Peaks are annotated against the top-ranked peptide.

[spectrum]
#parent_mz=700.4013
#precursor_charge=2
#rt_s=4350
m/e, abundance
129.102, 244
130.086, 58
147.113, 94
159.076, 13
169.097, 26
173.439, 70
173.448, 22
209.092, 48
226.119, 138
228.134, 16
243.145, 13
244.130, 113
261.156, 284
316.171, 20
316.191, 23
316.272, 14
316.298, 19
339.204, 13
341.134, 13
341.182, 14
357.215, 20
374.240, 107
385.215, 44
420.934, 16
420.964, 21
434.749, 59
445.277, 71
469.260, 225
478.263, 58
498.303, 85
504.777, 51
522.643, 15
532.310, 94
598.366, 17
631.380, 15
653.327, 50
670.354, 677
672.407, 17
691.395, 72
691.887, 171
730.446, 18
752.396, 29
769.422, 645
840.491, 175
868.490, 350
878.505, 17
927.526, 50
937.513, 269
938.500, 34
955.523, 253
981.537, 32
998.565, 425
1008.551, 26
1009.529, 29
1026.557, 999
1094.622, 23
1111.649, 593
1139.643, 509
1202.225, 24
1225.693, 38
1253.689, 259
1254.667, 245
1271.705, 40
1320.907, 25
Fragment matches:
ion	m/z
y1-H2O	129.102
y1-NH3	130.086
y1	147.113
SA internal	159.076
LN internal	228.134
y2-H2O	243.145
y2-NH3	244.130
y2	261.156
y6++	316.191
y3-NH3	357.215
y3	374.240
b7++	385.215
b8++	434.749
y4	445.277
b9-H2O++	469.260
b9++	478.263
b4	498.303
b10-H2O++	504.777
y5	532.310
y6	631.380
b6-NH3	653.327
b6	670.354
parent-H2O++	691.395
parent-NH3++	691.887
y7	730.446
b7-NH3	752.396
b7	769.422
a8	840.491
b8	868.490
a9	927.526
b9-H2O	937.513
b9-NH3	938.500
b9	955.523
a10	998.565
b10-H2O	1008.551
b10-NH3	1009.529
b10	1026.557
a11	1111.649
b11	1139.643
a12	1225.693
b12	1253.689
Top hit: RVIEGDVVSALNK, secure, 99%
Formula: C60H106N18O20 | Precursor error: +3.5 ppm | Intensity explained: 89% | Backbone bonds with an ion: 8 of 12 | Measured neutral mass: 1398.788 Da | Order taken from the database: R1-E4, G5-D6

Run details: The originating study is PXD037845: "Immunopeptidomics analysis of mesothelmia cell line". Species: Homo sapiens. Enzyme: none (no digestion step). The experiment used Orbitrap Fusion as its mass spectrometer.